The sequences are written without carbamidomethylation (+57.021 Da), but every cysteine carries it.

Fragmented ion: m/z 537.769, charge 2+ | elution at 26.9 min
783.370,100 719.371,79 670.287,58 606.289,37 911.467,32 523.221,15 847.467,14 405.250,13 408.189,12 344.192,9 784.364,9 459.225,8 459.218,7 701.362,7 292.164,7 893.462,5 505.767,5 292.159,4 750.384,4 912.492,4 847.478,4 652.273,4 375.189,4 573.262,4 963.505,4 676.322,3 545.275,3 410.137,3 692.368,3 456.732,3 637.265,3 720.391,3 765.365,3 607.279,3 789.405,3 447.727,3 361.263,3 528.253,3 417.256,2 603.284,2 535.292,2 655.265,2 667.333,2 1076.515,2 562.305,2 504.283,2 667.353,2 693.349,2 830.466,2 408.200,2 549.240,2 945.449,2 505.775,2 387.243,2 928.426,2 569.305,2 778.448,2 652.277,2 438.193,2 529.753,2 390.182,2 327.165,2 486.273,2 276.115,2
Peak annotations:
* 408.189 = y4
* 523.221 = y5 +D
* 670.287 = y6 +F
* 783.370 = y7 +I
* 911.467 = y8 +K
* 292.164 = b2 +YK
* 405.250 = b3 +I
* 667.353 = b5 +FD
* 928.426 = b8 +M(+15.99)GG
* 344.192 = y4-CH4SO
* 390.182 = y4-H2O
* 459.218 = y5-CH4SO
* 606.289 = y6-CH4SO
* 652.277 = y6-H2O
* 719.371 = y7-CH4SO
* 765.365 = y7-H2O
* 847.467 = y8-CH4SO
* 893.462 = y8-H2O
* 447.727 = y8-NH3++
* 387.243 = b3-H2O
* 535.292 = b4-NH3
* 750.384 = b6-CH4SO
* 505.767 = precursor-CH4SO++
* 410.137 = internal FDM(+15.99)
* 504.283 = internal KIFD
Peptide matches:
#1 YKIFDM(+15.99)GGK (0.99)
Modified residues: oxidation on M6
Elemental formula: C49H75N11O14S
Matched intensity: 78%
Measured neutral mass: 1073.523 Da
Peptide ends: one end was not made by the enzyme

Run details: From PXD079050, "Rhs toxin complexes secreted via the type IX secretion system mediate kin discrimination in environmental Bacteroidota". The biological source of the sample is Chryseobacterium nematophagum. Sample details: material: culture supernatant (secreted proteins); genotype: wild type; time: overnight culture; extract: TCA precipitation. enzyme=trypsin. Analysis was carried out on timsTOF HT.